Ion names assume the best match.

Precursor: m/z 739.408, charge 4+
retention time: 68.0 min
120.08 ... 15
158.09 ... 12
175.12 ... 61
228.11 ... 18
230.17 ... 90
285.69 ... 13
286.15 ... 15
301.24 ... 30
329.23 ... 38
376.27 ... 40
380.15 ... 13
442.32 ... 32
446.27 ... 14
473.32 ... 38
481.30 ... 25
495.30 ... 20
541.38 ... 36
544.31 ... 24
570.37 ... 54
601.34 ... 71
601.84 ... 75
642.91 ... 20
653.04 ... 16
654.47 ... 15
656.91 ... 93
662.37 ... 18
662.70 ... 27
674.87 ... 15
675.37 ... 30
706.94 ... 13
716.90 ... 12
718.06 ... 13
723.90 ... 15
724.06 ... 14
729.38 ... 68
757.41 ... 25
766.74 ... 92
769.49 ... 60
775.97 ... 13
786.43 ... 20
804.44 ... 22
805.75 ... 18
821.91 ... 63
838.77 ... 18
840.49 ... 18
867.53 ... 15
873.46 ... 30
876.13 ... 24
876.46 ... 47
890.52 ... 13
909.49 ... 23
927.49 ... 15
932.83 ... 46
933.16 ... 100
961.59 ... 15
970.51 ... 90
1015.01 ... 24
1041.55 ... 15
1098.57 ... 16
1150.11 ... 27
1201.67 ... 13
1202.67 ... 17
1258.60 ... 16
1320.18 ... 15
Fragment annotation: [(158.09, "y1-NH3"), (175.12, "y1"), (230.17, "intact tag"), (286.15, "y2-NH3"), (301.24, "a1"), (329.23, "b1"), (442.32, "b2"), (541.38, "b3"), (544.31, "y4"), (654.47, "b4"), (656.91, "b8²⁺"), (662.37, "b14³⁺"), (662.70, "b14³⁺ isotope"), (729.38, "y17³⁺"), (766.74, "b17³⁺"), (769.49, "b5"), (775.97, "b10-NH3²⁺"), (786.43, "y6"), (804.44, "b18³⁺"), (821.91, "y14²⁺"), (840.49, "b11-NH3²⁺"), (873.46, "y7"), (876.13, "y21³⁺"), (876.46, "y21³⁺ isotope"), (970.51, "y8"), (1041.55, "y9"), (1098.57, "y10"), (1258.60, "y11")]
Suggested sequence: (tmt)-VIVLDK(tmt)GEVREC(cam)GAPSELLQQR (99%)
Mods: a TMT 6/10/11-plex tag on the N-terminus, a TMT 6/10/11-plex tag on K6 and carbamidomethylation on C12 | Molecular formula: C122[13C]8H222N34[15N]2O39S | Explained intensity: 54% | Protein: Multidrug resistance-associated protein 1 (Abcc1, O35379) | Residues: 1494-1515 | Organism: Mus musculus | Measured neutral mass: 2953.603 Da

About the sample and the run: organism=Mus musculus. Experimental condition: run type: fraction series; material: striatum; mixed conditions: vehicle + L-dopa and sitagliptin + L-dopa; fraction: fraction 11. For digestion, trypsin was used. The fragmentation method was HCD, and the measurements were made on Orbitrap Exploris 240.